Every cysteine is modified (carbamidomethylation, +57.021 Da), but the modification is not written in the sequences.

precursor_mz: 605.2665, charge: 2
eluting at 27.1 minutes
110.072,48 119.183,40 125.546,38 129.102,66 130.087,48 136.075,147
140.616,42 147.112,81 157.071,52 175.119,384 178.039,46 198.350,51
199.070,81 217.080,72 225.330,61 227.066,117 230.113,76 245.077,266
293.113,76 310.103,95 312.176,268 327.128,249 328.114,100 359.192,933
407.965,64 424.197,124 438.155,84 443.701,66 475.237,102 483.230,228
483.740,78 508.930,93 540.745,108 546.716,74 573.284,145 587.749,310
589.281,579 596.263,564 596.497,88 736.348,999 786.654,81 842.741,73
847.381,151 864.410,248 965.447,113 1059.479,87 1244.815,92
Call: EDTQFNYHR (very strong)
PTMs: none | Monoisotopic mass: 1208.5210 Da | Share of listed intensity explained: 59% | Cleavages seen: 8 of 8 | Observed mass: 1208.518 Da | Residues the ladder does not order: none
Fragment assignments:
| m/z | ion |
|---|---|
| 110.07 | imm H |
| 136.08 | imm Y |
| 175.12 | y1 |
| 217.08 | a2 |
| 227.07 | b2-18 |
| 230.11 | int(TQ) |
| 245.08 | b2 |
| 312.18 | y2 |
| 328.11 | b3-18 |
| 424.20 | y6-17^2+ |
| 475.24 | y3 |
| 483.23 | y7^2+ |
| 540.75 | y8^2+ |
| 589.28 | y4 |
| 596.26 | precursor-18^2+ |
| 736.35 | y5 |
| 847.38 | y6-17 |
| 864.41 | y6 |
| 965.45 | y7 |

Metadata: Organism of origin: Homo sapiens. Fragmentation technique: HCD.